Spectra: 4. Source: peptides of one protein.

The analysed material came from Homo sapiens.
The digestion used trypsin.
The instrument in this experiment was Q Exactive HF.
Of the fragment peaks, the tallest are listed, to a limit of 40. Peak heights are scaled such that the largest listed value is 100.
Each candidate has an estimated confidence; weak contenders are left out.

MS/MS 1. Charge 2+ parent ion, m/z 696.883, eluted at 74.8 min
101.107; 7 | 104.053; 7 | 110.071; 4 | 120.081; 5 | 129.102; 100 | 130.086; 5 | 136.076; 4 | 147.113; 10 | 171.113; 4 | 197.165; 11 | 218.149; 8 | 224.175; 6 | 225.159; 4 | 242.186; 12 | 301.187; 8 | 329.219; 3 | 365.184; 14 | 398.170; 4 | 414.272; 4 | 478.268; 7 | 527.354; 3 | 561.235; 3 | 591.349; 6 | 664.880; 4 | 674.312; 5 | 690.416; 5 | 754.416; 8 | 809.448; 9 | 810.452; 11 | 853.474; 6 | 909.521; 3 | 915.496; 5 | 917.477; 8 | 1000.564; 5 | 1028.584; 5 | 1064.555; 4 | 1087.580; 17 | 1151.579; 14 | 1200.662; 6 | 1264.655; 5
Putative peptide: KLSFYYLIM(ox)AK
Certainty: 99%
Fragment assignments: {"y1": 147.113, "y2": 218.149, "y3": 365.184, "y4": 478.268, "y5": 591.349, "y6": 754.416, "y7": 917.477, "y8": 1064.555, "y9": 1151.579, "y10": 1264.655, "b2": 242.186, "b3": 329.219, "b7": 915.496, "b8": 1028.584, "y1-H2O": 129.102, "y1-NH3": 130.086, "y3-CH4SO": 301.187, "y4-CH4SO": 414.272, "y5-CH4SO": 527.354, "y6-CH4SO": 690.416, "y9-CH4SO": 1087.580, "y10-CH4SO": 1200.662, "b2-H2O": 224.175, "b2-NH3": 225.159, "a1": 101.107, "precursor-CH4SO^2": 664.880, "int SFY": 398.170, "int SFYY": 561.235, "Imm-M": 104.053, "Imm-F": 120.081, "Imm-Y": 136.076}

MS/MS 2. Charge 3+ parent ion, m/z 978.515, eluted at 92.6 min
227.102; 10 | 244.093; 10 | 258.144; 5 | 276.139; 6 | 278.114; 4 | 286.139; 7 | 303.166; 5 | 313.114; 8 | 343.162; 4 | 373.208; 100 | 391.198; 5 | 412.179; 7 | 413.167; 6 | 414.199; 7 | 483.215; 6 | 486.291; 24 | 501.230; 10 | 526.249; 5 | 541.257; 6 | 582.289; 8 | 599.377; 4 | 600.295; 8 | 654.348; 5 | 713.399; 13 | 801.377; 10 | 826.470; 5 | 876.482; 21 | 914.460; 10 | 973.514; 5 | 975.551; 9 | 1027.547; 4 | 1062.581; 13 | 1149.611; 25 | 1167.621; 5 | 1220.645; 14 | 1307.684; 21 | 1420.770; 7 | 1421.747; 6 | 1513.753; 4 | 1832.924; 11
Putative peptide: AVDQSVLLM(ox)KPDAELSASSVYNLLPEK
Certainty: 99%
Fragment assignments: {"y3": 373.208, "y4": 486.291, "y5": 599.377, "y7": 876.482, "y8": 975.551, "y9": 1062.581, "y10": 1149.611, "y11": 1220.645, "y12": 1307.684, "y12^2": 654.348, "y13": 1420.770, "y17": 1832.924, "y21^2": 1167.621, "b3": 286.139, "b4": 414.199, "b5": 501.230, "b6": 600.295, "b8": 826.470, "b9": 973.514, "b14": 1513.753, "b5-H2O": 483.215, "b6-H2O": 582.289, "a3": 258.144, "int PE": 227.102, "int DQ": 244.093, "int M(ox)K": 276.139, "int YN": 278.114, "int VDQ": 343.162, "int YNL": 391.198, "int PDAE": 413.167, "int PDAEL": 526.249}

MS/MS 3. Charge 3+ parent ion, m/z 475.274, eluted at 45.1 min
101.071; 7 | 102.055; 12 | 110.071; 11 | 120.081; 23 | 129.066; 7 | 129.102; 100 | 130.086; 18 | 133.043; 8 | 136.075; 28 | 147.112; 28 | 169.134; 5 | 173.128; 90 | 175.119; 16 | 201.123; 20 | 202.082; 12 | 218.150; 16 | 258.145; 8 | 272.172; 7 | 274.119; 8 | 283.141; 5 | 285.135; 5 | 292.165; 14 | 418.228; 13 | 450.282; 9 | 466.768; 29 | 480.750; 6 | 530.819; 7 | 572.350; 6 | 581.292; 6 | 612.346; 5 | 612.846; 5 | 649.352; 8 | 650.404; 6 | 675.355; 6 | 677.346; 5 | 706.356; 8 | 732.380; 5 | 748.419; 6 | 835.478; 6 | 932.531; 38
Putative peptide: SIYKPGQTVKFR
Certainty: 99%
Fragment assignments: {"y1": 175.119, "y3": 450.282, "y5": 650.404, "y7": 835.478, "y8": 932.531, "y8^2": 466.768, "y9^2": 530.819, "y10^2": 612.346, "b2": 201.123, "a2": 173.128, "int PGQ": 283.141, "int YK": 292.165, "Imm-Q": 101.071, "Imm-F": 120.081, "Imm-Y": 136.075, "y10^2 isotope": 612.846}

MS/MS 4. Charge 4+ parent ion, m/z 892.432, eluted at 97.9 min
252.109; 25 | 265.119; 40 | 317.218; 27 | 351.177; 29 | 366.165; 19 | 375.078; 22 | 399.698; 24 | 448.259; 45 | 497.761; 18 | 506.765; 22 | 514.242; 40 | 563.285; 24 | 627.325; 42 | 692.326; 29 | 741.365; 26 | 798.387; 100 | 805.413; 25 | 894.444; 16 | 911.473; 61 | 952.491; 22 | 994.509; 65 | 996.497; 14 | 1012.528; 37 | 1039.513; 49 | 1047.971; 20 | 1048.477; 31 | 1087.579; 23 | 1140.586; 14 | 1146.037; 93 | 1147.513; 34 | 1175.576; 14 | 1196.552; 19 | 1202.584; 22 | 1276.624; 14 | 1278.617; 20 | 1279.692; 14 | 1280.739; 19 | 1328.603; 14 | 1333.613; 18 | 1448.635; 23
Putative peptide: HNVYINGITYTPVSSTNEKDMYSFLEDMGLK
Certainty: 90%
Fragment assignments: {"y3": 317.218, "y4": 448.259, "y5": 563.285, "y6": 692.326, "y7": 805.413, "y8": 952.491, "y9": 1039.513, "y10": 1202.584, "y11": 1333.613, "y12": 1448.635, "y18^2": 1047.971, "y20^2": 1146.037, "y21^2": 1196.552, "y23^2": 1328.603, "b2": 252.109, "b3": 351.177, "b4": 514.242, "b5": 627.325, "b6": 741.365, "b7": 798.387, "b7^2": 399.698, "b8": 911.473, "b9": 1012.528, "b9^2": 506.765, "b10": 1175.576, "b11": 1276.624, "b8-NH3": 894.444, "b9-H2O": 994.509, "b9-H2O^2": 497.761, "int TY": 265.119, "int TYT": 366.165, "y18^2 isotope": 1048.477}

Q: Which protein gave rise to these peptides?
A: Alpha-2-macroglobulin (A2M, P01023).

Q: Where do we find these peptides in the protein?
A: SIYKPGQTVKFR (136-147), KLSFYYLIMAK (492-502), AVDQSVLLMKPDAELSASSVYNLLPEK (599-625), HNVYINGITYTPVSSTNEKDMYSFLEDMGLK (646-676).

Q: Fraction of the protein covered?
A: 81 of 1474 residues (5%).